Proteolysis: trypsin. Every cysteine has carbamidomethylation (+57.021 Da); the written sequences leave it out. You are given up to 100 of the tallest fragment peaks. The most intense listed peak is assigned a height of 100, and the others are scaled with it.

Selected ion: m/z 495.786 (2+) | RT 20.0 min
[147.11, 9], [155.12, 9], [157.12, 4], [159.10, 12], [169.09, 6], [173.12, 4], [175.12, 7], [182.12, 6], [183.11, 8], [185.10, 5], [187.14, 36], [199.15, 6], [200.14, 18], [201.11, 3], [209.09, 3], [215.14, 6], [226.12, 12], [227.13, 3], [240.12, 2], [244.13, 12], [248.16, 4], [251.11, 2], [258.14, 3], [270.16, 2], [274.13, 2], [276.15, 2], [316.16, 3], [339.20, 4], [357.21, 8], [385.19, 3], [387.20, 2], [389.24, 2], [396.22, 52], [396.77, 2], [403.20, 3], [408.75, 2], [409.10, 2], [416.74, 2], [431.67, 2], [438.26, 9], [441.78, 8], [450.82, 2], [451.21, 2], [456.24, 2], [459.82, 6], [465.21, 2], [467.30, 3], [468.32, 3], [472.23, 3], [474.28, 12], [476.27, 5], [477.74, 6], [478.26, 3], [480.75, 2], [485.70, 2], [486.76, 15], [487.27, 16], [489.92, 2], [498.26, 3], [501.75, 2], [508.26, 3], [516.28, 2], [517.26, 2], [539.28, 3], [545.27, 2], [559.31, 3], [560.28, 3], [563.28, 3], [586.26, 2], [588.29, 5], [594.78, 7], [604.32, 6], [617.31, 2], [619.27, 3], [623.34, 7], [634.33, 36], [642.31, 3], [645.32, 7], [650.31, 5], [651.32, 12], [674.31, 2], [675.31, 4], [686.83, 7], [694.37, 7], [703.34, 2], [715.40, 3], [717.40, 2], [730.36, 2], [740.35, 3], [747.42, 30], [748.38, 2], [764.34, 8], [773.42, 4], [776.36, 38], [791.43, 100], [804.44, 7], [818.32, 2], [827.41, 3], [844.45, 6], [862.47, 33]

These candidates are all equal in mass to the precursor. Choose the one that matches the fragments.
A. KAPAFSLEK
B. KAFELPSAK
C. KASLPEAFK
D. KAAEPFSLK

Choice A, KAPAFSLEK. A count of matched b and y ions gives 10 for A, 7 for B, 6 for C and 6 for D.

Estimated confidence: very high
Marked peaks: 147.11 is y1 +K, 389.24 is y3 +LE, 476.27 is y4 +S, 623.34 is y5 +F, 694.37 is y6 +A, 791.43 is y7 +P, 396.22 is y7(2+), 862.47 is y8 +A, 200.14 is b2 +KA, 844.45 is b8, 258.14 is y2-18, 773.42 is y7-18, 183.11 is b2-17, 498.26 is b5-17, 487.27 is p-17(2+), 316.16 is int. PAF, 403.20 is int. PAFS, 516.28 is int. PAFSL, 645.32 is int. PAFSLE